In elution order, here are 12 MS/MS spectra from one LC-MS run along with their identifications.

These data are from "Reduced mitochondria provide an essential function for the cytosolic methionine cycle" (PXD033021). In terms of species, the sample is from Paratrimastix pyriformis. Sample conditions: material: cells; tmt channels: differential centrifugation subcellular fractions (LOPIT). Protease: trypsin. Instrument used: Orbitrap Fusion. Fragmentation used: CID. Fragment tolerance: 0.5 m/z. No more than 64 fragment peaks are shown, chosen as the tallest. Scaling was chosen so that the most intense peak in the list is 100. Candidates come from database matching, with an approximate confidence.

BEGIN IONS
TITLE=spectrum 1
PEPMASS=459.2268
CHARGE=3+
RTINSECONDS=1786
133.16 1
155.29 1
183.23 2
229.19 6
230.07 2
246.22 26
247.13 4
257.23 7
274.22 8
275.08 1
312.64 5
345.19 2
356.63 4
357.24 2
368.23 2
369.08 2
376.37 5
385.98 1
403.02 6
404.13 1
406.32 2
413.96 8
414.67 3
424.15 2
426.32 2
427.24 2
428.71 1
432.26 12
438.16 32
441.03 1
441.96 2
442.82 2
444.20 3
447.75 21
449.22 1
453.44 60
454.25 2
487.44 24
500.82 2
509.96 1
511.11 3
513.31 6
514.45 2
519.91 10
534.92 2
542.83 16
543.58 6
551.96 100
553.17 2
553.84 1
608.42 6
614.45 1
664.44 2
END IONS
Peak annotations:
  376.37 y1
  513.31 y2
  413.96 y5++
  487.44 y6++
  551.96 y7++
  608.42 y8++
  274.22 b2
  403.02 b3
  432.26 b7++
  542.83 y7-H2O++
  246.22 a2
  453.44 precursor-H2O+++
  404.13 b3 isotope
  514.45 y2 isotope
What it could be:
* C(+57.02)LEM(+15.99)NAQHK(+229.16) | high, 99%
Modified residues: carbamidomethylation on C1, oxidation on M4 and a TMT 6/10/11-plex tag on K9
Calculated monoisotopic mass: 1374.6587 Da

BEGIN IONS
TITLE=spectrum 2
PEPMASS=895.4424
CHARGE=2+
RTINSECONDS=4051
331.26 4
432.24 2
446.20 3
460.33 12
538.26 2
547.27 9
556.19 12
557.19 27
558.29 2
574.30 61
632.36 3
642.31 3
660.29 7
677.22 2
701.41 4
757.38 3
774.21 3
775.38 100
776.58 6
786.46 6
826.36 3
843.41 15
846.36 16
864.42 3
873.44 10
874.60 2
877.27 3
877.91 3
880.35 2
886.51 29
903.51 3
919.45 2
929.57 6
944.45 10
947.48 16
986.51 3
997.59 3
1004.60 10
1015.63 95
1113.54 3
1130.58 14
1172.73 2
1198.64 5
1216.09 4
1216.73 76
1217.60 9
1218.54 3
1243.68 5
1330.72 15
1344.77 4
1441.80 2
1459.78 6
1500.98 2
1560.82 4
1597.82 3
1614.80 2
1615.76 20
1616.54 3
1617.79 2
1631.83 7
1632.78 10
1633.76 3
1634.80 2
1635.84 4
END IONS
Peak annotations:
  446.20 y4
  574.30 y5
  786.46 y7
  843.41 y8
  944.45 y9
  1015.63 y10
  1130.58 y11
  1243.68 y12
  1330.72 y13
  1459.78 y14
  331.26 b1
  460.33 b2
  547.27 b3
  660.29 b4
  775.38 b5
  846.36 b6
  947.48 b7
  1004.60 b8
  1216.73 b10
  1344.77 b11
  1500.98 b13
  1615.76 b14
  556.19 y5-H2O
  826.36 y8-NH3
  997.59 y10-H2O
  1113.54 y11-NH3
  1441.80 y14-H2O
  642.31 b4-H2O
  757.38 b5-H2O
  929.57 b7-H2O
  986.51 b8-H2O
  1198.64 b10-H2O
  1597.82 b14-H2O
  432.24 a2
  632.36 a4
  919.45 a7
  886.51 precursor-H2O++
  776.58 b5 isotope
  1217.60 b10 isotope
What it could be:
* (+229.16)-TESLDATGPDQGVDR | high, 99%
Modified residues: a TMT 6/10/11-plex tag on the N-terminus
Calculated monoisotopic mass: 1788.8693 Da
Termini: one end was not made by the enzyme

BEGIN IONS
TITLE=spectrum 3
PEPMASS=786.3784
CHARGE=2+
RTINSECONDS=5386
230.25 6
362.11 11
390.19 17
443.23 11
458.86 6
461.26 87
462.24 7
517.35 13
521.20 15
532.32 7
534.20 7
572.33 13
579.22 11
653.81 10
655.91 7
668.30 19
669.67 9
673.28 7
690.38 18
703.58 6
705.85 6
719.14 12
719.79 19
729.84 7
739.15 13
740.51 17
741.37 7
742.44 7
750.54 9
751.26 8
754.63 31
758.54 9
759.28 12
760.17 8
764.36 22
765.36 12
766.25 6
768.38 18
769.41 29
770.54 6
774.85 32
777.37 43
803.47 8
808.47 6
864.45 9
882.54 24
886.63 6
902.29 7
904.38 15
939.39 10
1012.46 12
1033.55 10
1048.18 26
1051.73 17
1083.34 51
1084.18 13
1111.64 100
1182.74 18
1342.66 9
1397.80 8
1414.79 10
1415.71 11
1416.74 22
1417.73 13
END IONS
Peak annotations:
  461.26 y4
  690.38 y7
  803.47 y8
  904.38 y9
  1051.73 y10
  1182.74 y11
  390.19 b1
  521.20 b2
  668.30 b3
  769.41 b4
  882.54 b5
  939.39 b6
  1111.64 b8
  1397.80 b11
  443.23 y4-H2O
  673.28 y7-NH3
  886.63 y9-H2O
  1033.55 y10-H2O
  751.26 b4-H2O
  864.45 b5-H2O
  362.11 a1
  777.37 precursor-H2O++
  462.24 y4 isotope
  770.54 b4 isotope
What it could be:
* (+229.16)-C(+57.02)MFTIGGDGTQR | high, 99%
Modified residues: a TMT 6/10/11-plex tag on the N-terminus and carbamidomethylation on C1
Calculated monoisotopic mass: 1570.7435 Da
Termini: one end was not made by the enzyme

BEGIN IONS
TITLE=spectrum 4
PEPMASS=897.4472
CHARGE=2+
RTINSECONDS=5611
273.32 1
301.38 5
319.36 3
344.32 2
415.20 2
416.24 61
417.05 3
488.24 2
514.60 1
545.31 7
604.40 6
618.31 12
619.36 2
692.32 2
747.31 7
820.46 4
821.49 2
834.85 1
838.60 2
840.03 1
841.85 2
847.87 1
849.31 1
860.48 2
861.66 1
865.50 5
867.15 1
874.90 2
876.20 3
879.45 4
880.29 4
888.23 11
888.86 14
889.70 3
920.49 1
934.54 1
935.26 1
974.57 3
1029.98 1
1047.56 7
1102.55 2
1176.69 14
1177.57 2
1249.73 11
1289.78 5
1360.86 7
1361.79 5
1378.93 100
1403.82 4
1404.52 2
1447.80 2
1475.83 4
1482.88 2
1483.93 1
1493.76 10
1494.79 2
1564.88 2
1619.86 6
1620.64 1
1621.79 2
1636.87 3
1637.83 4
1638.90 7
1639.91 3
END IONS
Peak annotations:
  618.31 y5
  860.48 y7
  974.57 y8
  1249.73 y10
  1378.93 y11
  1493.76 y12
  301.38 b1
  416.24 b2
  545.31 b3
  820.46 b5
  934.54 b6
  1047.56 b7
  1176.69 b8
  1289.78 b9
  1403.82 b10
  1619.86 b12
  1360.86 y11-H2O
  1475.83 y12-H2O
  273.32 a1
  888.86 precursor-H2O++
  417.05 b2 isotope
  619.36 y5 isotope
  821.49 b5 isotope
  861.66 y7 isotope
  1177.57 b8 isotope
  1494.79 y12 isotope
What it could be:
* (+229.16)-AN(+0.98)EFQNIELNSER | high, 98%
Modified residues: a TMT 6/10/11-plex tag on the N-terminus and deamidation on N2
Calculated monoisotopic mass: 1792.8794 Da

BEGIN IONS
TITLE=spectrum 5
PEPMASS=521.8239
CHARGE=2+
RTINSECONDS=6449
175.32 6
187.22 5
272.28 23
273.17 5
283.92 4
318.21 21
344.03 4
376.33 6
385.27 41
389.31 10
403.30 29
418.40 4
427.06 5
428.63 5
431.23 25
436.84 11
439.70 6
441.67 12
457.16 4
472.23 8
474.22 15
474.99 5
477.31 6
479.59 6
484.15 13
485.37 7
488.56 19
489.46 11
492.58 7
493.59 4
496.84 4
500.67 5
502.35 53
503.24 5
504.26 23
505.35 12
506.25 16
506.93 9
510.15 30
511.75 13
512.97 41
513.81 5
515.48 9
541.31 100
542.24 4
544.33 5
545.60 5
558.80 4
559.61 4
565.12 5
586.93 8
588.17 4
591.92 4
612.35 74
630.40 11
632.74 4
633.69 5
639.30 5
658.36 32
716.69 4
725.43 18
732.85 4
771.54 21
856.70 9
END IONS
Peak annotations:
  272.28 y2
  385.27 y3
  541.31 y5
  612.35 y6
  725.43 y7
  436.84 y8++
  318.21 b3
  431.23 b4
  502.35 b5
  658.36 b7
  771.54 b8
  403.30 a4
  630.40 a7
  484.15 y4 or b5-H2O
  512.97 precursor-H2O++
  503.24 b5 isotope
  542.24 y5 isotope
What it could be:
* LGFIAGVIPR | high, 99%
Modified residues: none
Calculated monoisotopic mass: 1041.6335 Da

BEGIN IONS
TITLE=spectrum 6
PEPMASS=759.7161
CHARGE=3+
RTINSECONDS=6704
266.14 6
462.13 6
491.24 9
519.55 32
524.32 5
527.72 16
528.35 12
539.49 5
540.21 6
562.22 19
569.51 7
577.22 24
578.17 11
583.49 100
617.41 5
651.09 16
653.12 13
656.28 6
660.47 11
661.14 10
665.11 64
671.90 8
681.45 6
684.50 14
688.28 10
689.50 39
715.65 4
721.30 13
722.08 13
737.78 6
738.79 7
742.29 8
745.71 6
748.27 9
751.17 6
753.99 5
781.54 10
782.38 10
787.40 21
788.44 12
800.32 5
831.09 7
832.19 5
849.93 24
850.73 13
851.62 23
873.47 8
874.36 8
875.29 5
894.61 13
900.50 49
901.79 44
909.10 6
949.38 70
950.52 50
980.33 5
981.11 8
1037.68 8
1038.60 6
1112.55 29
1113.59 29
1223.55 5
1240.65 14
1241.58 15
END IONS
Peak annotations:
  462.13 y3
  949.38 y7
  1112.55 y8
  1240.65 y9
  689.50 y10++
  745.71 y11++
  577.22 b3
  787.40 b5
  900.50 b6
  1037.68 b7
  519.55 b7++
  583.49 b8++
  665.11 b9++
  1223.55 y9-NH3
  578.17 b3 isotope
  788.44 b5 isotope
  950.52 y7 isotope
  1038.60 b7 isotope
What it could be:
* (+229.16)-AFEPLLHQYPC(+57.02)TEWTR | fairly high, 90%
Modified residues: a TMT 6/10/11-plex tag on the N-terminus and carbamidomethylation on C11
Calculated monoisotopic mass: 2276.1251 Da
Termini: one end was not made by the enzyme

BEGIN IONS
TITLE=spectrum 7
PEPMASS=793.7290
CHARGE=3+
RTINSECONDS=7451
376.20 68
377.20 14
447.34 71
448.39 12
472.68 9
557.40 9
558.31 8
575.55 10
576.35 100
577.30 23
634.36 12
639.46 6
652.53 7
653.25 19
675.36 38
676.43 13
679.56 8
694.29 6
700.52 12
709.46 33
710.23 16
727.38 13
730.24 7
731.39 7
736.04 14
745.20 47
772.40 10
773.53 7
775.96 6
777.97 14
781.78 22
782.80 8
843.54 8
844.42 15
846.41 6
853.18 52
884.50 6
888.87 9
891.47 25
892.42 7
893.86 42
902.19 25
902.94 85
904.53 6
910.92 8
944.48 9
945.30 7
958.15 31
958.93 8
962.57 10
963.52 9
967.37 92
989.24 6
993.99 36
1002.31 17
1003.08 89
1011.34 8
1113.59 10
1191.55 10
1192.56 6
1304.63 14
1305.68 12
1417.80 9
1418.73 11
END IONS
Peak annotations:
  376.20 y1
  447.34 y2
  576.35 y3
  675.36 y4
  891.47 y6
  962.57 y7
  652.53 y10++
  727.38 b6
  1191.55 b10
  1304.63 b11
  653.25 b11++
  709.46 b12++
  745.20 b13++
  853.18 b15++
  967.37 b17++
  1002.31 b18++
  772.40 y5-H2O
  944.48 y7-H2O
  700.52 b12-H2O++
  736.04 b13-H2O++
  958.15 b17-H2O++
  893.86 b16-H2O++ or b16-NH3++
  377.20 y1 isotope
  448.39 y2 isotope
  577.30 y3 isotope
  676.43 y4 isotope
  892.42 y6 isotope
  945.30 y7-H2O isotope
  1192.56 b10 isotope
  1305.68 b11 isotope
What it could be:
* HNC(+57.02)LTTDFSDILATDVEAK(+229.16) | high, 99%
Modified residues: carbamidomethylation on C3 and a TMT 6/10/11-plex tag on K19
Calculated monoisotopic mass: 2378.1627 Da

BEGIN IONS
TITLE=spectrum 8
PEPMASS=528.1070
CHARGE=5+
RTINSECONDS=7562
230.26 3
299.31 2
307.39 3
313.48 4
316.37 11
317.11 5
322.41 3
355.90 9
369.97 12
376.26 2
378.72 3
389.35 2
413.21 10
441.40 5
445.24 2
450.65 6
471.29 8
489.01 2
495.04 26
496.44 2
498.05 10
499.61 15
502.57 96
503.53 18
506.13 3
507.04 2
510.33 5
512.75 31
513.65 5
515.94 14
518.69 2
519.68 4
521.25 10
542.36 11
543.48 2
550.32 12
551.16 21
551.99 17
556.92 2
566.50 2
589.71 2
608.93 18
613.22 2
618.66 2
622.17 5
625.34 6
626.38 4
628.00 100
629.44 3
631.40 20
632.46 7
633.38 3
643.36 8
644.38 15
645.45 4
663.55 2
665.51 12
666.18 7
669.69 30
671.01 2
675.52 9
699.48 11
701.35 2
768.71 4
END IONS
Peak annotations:
  376.26 y1
  631.40 y4
  316.37 y4++
  495.04 y5++
  644.38 y7++
  608.93 y12+++
  628.00 y13+++
  665.51 y14+++
  471.29 b3
  542.36 b4
  643.36 b5
  675.52 b12++
  625.34 b5-H2O
  543.48 b4 isotope
  632.46 y4 isotope
What it could be:
* (+229.16)-LGAATLGGVDNIWIK(+229.16)PGTK(+229.16) plus a calcium ion in place of two protons (+37.947 Da), site not determined | fairly high, 90%

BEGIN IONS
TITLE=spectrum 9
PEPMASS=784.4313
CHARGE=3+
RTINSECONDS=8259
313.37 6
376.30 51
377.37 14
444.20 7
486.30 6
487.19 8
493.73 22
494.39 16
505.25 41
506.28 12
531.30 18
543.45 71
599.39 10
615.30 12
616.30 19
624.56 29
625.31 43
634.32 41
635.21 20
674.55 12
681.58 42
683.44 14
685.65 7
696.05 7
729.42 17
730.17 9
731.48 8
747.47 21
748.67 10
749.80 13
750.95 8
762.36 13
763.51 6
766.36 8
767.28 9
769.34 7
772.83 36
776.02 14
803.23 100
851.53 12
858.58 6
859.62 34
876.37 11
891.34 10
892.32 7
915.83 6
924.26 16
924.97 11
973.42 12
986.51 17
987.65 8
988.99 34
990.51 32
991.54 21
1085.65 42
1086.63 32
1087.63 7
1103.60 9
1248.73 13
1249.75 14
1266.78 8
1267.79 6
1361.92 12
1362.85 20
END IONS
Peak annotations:
  376.30 y1
  505.25 y2
  634.32 y3
  747.47 y4
  876.37 y5
  990.51 y6
  1103.60 y7
  1266.78 y8
  683.44 y9++
  444.20 b2
  531.30 b3
  986.51 b8
  493.73 b8++
  1085.65 b9
  543.45 b9++
  1248.73 b10
  625.31 b10++
  681.58 b11++
  803.23 b13++
  859.62 b14++
  924.26 b15++
  988.99 b16++
  858.58 y5-H2O
  973.42 y6-NH3
  674.55 y9-H2O++
  377.37 y1 isotope
  506.28 y2 isotope
  635.21 y3 isotope
  748.67 y4 isotope
  987.65 b8 isotope
  991.54 y6 isotope
  1086.63 b9 isotope
  1267.79 y8 isotope
What it could be:
* (+229.16)-DVSPTSGLVYINQ(+0.98)LEEK(+229.16) | fairly high, 85%
* (+229.16)-DVSPTSGLVYIN(+0.98)QLEEK(+229.16) | very low, 15%
Modified residues: a TMT 6/10/11-plex tag on the N-terminus, deamidation on Q13 and a TMT 6/10/11-plex tag on K17
Calculated monoisotopic mass: 2350.2674 Da

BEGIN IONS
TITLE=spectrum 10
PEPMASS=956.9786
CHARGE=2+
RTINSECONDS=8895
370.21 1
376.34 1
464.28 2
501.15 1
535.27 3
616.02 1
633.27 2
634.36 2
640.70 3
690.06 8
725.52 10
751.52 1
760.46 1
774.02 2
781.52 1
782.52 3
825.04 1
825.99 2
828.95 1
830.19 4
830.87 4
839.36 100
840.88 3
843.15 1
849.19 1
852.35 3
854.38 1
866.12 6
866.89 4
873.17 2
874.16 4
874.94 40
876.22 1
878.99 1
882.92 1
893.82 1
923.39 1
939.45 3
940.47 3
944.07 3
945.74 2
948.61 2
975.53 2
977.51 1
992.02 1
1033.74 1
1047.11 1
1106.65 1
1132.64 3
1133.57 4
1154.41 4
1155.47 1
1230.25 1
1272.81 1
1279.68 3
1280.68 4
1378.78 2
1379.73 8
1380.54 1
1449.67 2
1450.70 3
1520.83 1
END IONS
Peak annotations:
  464.28 y4
  535.27 y5
  634.36 y6
  852.35 y8
  939.45 y9
  1154.41 y11
  1132.64 b9
  1279.68 b10
  1449.67 b12
  725.52 b12++
  1155.47 y11 isotope
What it could be:
* (+229.16)-AAEEENTSAFVANIAF | fairly high, 90%
Modified residues: a TMT 6/10/11-plex tag on the N-terminus
Calculated monoisotopic mass: 1911.9417 Da
Termini: one end was not made by the enzyme

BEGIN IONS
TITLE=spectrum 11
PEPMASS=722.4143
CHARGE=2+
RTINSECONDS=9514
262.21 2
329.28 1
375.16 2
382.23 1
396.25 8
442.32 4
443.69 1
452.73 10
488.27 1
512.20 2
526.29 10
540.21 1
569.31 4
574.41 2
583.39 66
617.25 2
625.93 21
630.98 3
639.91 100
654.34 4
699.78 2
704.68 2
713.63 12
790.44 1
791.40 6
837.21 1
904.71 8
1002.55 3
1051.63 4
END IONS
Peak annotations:
  1002.55 y8
  329.28 b1
  442.32 b2
  654.34 b4
  791.40 b5
  904.71 b6
  1051.63 b7
  526.29 b7++
  583.39 b8++
  639.91 b9++
  262.21 y2-NH3
  630.98 b9-H2O++
  713.63 precursor-H2O++
What it could be:
* (+229.16)-VIPDHLFNIF | high, 99%
Modified residues: a TMT 6/10/11-plex tag on the N-terminus
Calculated monoisotopic mass: 1442.8125 Da
Termini: one end was not made by the enzyme

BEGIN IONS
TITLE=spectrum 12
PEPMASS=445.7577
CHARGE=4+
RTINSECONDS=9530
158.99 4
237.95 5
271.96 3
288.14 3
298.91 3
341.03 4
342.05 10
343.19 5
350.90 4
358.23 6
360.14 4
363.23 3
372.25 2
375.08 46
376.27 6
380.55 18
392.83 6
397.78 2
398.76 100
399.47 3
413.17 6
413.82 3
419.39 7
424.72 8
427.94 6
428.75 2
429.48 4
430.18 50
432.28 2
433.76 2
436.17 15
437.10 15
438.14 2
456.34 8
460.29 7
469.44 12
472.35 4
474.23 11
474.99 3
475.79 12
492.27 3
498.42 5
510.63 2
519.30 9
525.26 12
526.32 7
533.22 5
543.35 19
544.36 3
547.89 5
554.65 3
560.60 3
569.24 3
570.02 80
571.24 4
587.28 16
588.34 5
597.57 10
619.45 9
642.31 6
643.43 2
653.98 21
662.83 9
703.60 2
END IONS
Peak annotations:
  288.14 y2
  375.08 y3
  474.23 y4
  587.28 y5
  475.79 y8++
  519.30 y9++
  570.02 y10++
  619.45 y11++
  662.83 y12++
  543.35 b3
  642.31 b4
  597.57 b9++
  525.26 b3-H2O
  653.98 b10++ or y12-H2O++
  376.27 y3 isotope
  544.36 b3 isotope
  643.43 b4 isotope
What it could be:
* (+229.16)-ILSVTSPLDLVSLR with a calcium ion in place of two protons (+37.947 Da) (unlocalised) | fairly high, 90%